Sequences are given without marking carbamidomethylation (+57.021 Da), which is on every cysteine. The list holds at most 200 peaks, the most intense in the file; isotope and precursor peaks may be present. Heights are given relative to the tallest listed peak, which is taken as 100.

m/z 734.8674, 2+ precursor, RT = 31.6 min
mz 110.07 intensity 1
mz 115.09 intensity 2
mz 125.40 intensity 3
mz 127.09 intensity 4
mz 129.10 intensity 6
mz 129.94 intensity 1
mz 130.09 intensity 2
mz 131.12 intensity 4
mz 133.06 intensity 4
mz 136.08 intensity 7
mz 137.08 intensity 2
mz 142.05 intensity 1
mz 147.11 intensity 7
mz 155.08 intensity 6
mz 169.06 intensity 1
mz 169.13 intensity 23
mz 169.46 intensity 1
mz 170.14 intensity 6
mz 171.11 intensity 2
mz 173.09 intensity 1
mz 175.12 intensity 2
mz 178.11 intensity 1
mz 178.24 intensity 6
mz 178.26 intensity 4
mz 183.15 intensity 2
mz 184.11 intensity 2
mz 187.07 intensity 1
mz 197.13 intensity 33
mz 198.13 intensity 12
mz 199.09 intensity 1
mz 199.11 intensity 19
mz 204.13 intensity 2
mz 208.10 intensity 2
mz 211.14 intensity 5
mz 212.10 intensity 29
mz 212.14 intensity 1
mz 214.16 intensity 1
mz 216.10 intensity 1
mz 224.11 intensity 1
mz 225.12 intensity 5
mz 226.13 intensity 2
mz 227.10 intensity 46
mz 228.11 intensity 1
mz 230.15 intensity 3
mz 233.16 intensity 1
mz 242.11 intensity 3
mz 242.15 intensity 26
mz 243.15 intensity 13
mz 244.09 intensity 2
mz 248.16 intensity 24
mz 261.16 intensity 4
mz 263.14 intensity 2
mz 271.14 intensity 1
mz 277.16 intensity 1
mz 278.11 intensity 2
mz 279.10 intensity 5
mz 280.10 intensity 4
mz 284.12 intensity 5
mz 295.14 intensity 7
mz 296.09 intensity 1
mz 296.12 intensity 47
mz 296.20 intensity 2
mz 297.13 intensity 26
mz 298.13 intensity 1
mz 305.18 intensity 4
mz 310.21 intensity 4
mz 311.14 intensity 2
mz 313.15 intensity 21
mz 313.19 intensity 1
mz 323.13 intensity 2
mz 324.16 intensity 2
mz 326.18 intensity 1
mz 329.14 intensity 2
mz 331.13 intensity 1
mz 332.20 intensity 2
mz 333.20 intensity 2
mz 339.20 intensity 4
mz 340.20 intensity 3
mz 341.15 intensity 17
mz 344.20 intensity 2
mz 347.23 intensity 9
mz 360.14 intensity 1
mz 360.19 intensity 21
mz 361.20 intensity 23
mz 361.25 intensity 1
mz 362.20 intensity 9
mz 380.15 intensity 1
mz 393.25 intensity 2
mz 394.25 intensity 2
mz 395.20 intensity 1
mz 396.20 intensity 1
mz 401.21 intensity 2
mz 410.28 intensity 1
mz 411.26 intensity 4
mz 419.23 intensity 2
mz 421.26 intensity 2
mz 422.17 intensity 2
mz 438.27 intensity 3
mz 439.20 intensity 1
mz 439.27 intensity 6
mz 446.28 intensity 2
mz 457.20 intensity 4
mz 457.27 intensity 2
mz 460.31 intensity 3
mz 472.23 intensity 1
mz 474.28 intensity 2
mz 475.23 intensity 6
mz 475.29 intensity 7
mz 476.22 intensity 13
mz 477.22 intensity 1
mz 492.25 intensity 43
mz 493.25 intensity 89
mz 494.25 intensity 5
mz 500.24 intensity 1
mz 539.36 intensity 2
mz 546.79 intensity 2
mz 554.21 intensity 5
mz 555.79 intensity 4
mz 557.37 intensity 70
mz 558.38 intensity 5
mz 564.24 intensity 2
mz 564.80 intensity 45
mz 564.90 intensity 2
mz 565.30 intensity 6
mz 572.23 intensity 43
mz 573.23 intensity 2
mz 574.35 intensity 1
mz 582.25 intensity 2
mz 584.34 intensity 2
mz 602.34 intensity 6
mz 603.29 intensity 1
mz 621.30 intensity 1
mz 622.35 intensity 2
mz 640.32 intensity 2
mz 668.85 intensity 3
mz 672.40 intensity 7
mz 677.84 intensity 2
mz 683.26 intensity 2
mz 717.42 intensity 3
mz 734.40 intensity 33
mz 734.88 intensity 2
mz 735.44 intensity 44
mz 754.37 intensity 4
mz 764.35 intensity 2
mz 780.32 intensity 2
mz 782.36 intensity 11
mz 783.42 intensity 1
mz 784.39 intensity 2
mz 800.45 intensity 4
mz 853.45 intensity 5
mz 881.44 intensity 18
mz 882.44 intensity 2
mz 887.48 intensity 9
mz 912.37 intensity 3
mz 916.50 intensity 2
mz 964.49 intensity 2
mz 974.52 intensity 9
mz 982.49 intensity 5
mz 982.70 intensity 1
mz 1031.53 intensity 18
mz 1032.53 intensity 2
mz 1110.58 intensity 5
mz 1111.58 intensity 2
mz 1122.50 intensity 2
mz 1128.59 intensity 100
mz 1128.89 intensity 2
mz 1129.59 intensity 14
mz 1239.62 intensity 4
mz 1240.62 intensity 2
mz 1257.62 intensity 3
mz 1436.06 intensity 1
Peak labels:
129.10 → y1-H2O+
130.09 → y1-NH3+
147.11 → y1+
184.11 → a3+
212.10 → b3+
224.11 → internal PGS-H2O
230.15 → y2-H2O+
242.11 → internal PGS
248.16 → y2+
284.12 → internal GPE
310.21 → internal PLV
313.15 → a4+
323.13 → b4-H2O+
324.16 → internal PEP
329.14 → internal PGSS
331.13 → internal SQD
341.15 → b4+
347.23 → y3+
457.20 → internal PGSSQ
460.31 → y4+
477.22 → b6-H2O+
539.36 → y5-H2O+
555.79 → y11-H2O++
557.37 → y5+
564.24 → b7-H2O+
564.80 → y11++
565.30 → y11++ iso1
572.23 → internal PGSSQD
573.23 → internal PGSSQD iso1
582.25 → b7+
668.85 → y13-H2O++
672.40 → y6+
677.84 → y13++
780.32 → b9-NH3+
783.42 → y7-NH3+
800.45 → y7+
887.48 → y8+
912.37 → b10+
974.52 → y9+
1031.53 → y10+
1110.58 → y11-H2O+
1111.58 → y11-H2O+ iso1
1122.50 → b12+
1128.59 → y11+
1129.59 → y11+ iso1
1239.62 → y12-H2O+
1240.62 → y12-H2O+ iso1
1257.62 → y12+
Sequences that fit:
* GGPEPGSSQDPLVTK [99%]
Calculated mass: 1467.7205 Da | Mass error: -0.2 ppm | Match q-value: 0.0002 | Observed mass: 1467.720 Da | Specificity: one end was not made by the enzyme | Order not fixed by the main ion series: none

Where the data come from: Sample: Moorella thermoacetica ATCC 39073. Conditions of this sample: strain: ATCC 39073. Protease for the digest: trypsin. Spectra from Orbitrap Fusion Lumos, fragmentation method HCD.